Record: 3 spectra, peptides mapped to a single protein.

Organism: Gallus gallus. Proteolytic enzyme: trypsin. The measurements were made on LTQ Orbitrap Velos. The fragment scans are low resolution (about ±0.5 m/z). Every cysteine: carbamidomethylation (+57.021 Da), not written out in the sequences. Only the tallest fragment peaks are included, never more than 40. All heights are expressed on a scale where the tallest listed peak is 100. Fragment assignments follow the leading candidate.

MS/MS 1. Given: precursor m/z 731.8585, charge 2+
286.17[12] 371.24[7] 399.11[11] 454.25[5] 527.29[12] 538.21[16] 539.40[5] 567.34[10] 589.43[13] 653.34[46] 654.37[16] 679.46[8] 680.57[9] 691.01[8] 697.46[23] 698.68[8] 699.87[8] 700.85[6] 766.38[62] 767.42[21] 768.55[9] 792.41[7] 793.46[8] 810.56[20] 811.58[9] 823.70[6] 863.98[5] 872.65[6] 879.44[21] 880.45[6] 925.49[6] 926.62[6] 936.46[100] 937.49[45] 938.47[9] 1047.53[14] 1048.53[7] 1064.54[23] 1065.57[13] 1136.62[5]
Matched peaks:
m/z 538.21: y4
m/z 653.34: y5 +D
m/z 766.38: y6 +L
m/z 879.44: y7 +L
m/z 936.46: y8 +G
m/z 1064.54: y9 +Q
m/z 589.43: y10 2+ +L
m/z 286.17: b3 +GLD
m/z 399.11: b4 +L
m/z 527.29: b5 +Q
m/z 697.46: b7 +GL
m/z 810.56: b8 +L
m/z 925.49: b9 +D
m/z 1047.53: y9-NH3
m/z 567.34: b6-NH3
m/z 679.46: b7-H2O
m/z 792.41: b8-H2O
m/z 793.46: b8-NH3
m/z 371.24: a4
m/z 539.40: y4 M+1
m/z 654.37: y5 M+1
m/z 767.42: y6 M+1
m/z 811.58: b8 M+1
m/z 880.45: y7 M+1
m/z 937.49: y8 M+1
m/z 1048.53: y9-NH3 M+1
m/z 1065.57: y9 M+1
Proposed sequence: GLDLQGLLDDM(ox)EK - 99%

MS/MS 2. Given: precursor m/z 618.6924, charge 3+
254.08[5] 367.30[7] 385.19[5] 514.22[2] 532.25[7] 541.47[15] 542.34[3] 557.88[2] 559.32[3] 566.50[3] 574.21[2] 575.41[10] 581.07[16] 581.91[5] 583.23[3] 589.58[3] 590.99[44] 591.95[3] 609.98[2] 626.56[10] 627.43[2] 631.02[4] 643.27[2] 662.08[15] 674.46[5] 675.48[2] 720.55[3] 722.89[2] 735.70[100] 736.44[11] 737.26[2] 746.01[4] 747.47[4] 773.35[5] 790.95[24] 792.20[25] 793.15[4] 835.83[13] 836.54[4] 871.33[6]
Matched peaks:
m/z 541.47: y10 2+
m/z 590.99: y11 2+ +V
m/z 626.56: y12 2+ +A
m/z 662.08: y13 2+ +A
m/z 735.70: y14 2+ +F
m/z 792.20: y15 2+ +I
m/z 835.83: y16 2+ +S
m/z 581.07: y17 3+ +A
m/z 385.19: b4
m/z 532.25: b5 +F
m/z 674.46: b7 +AA
m/z 773.35: b8 +V
m/z 254.08: b3-H2O
m/z 675.48: b7 M+1
Proposed sequence: (ac)-AASIFAAVPRAPPVAVFK - 99%

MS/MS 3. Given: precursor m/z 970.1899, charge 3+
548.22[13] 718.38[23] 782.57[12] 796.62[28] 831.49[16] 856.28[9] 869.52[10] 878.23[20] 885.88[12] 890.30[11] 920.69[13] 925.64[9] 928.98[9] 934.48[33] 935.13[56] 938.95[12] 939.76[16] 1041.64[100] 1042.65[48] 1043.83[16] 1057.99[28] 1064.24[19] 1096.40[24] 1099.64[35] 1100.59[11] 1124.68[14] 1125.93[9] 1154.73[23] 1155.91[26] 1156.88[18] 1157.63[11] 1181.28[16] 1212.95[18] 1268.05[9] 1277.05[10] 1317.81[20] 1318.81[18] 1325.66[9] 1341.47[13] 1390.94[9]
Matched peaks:
m/z 548.22: y4
m/z 718.38: y6 +GL
m/z 831.49: y7 +L
m/z 1041.64: y9 +PI
m/z 1154.73: y10 +L
m/z 1317.81: y11 +Y
m/z 1064.24: y19 2+
m/z 1099.64: y20 2+ +A
m/z 1212.95: y22 2+ +LI
m/z 1277.05: y23 2+ +Q
m/z 1341.47: y24 2+ +E
m/z 1390.94: y25 2+ +V
m/z 782.57: b7
m/z 1325.66: b13
m/z 796.62: b15 2+ +HE
m/z 878.23: b16 2+ +Y
m/z 934.48: b17 2+ +L
m/z 1096.40: b20 2+ +PIL
m/z 1124.68: b21 2+ +G
m/z 1181.28: b22 2+ +L
m/z 925.64: b17-H2O 2+
m/z 1042.65: y9 M+1
m/z 1318.81: y11 M+1
Proposed sequence: KVEQLIAGDGSLNHEYLPILGLPEFR - 99%

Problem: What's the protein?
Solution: Aspartate aminotransferase, cytoplasmic (GOT1, P00504).

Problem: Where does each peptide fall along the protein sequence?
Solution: AASIFAAVPRAPPVAVFK (2-19), KVEQLIAGDGSLNHEYLPILGLPEFR (55-80), GLDLQGLLDDMEK (167-179).

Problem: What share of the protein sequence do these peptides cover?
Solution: Coverage = 57/412 residues = 14%.